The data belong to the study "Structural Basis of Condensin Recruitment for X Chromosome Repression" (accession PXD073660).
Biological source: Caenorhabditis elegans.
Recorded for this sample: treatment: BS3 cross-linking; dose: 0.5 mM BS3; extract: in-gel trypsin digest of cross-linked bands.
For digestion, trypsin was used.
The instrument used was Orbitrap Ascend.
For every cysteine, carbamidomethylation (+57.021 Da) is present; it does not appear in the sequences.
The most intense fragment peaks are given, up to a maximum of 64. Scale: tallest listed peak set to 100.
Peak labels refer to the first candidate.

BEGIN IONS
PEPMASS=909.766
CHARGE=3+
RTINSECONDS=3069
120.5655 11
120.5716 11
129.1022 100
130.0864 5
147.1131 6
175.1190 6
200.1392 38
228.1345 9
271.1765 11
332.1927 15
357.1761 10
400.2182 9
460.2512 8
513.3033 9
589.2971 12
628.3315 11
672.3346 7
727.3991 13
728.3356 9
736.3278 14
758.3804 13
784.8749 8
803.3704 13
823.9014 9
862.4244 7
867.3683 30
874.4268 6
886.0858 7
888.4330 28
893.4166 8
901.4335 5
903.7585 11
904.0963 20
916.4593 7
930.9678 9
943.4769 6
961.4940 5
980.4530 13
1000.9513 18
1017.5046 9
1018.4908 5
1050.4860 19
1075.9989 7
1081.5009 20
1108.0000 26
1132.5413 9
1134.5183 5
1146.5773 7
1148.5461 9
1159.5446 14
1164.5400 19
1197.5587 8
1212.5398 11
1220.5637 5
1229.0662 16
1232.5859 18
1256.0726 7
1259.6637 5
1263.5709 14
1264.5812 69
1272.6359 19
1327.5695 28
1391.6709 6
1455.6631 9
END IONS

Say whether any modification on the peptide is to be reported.
The answer is yes: oxidation on M19.

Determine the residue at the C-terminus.
K, lysine.

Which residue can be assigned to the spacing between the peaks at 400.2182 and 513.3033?
The separation is 113.0851, consistent with leucine or isoleucine (L/I) at residue mass 113.0841.

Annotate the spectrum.
y1-H2O	129.1022
y22^2	1264.5812
b2	200.1392
y7	867.3683
p-CH4SO^3	888.4330
y11	1327.5695
y19^2	1108.0000
p-NH3^3	904.0963
y9	1081.5009
y18^2	1050.4860
b12	1272.6359
y20^2	1164.5400
y22-CH4SO^2	1232.5859
y17^2	1000.9513
y21^2	1229.0662
y3	332.1927
y11-CH4SO	1263.5709
b11	1159.5446
y6	736.3278
b14^2	758.3804
b7	727.3991
y7-CH4SO	803.3704
y8	980.4530
y5	589.2971
b6	628.3315
p-H2O^3	903.7585
b3	271.1765
y10	1212.5398
y9-CH4SO	1017.5046
b15^2	823.9014
y12^2	728.3356
b17^2	930.9678
y20-CH4SO^2	1132.5413
y10-CH4SO	1148.5461
y12	1455.6631
b5	513.3033
b4	400.2182
y4	460.2512
y13^2	784.8749
y8-CH4SO	916.4593
y19-CH4SO^2	1075.9989
y23^3	886.0858
y22-NH3^2	1256.0726
y6-CH4SO	672.3346
b9	943.4769
y12-CH4SO	1391.6709
y1	147.1131
b16^2	874.4268
y1-NH3	130.0864
y18-CH4SO^2	1018.4908
b20^2	1134.5183

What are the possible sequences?
- AKAELDVSESELKDMTIMM(+15.99)EQGQK (confidence 0.95)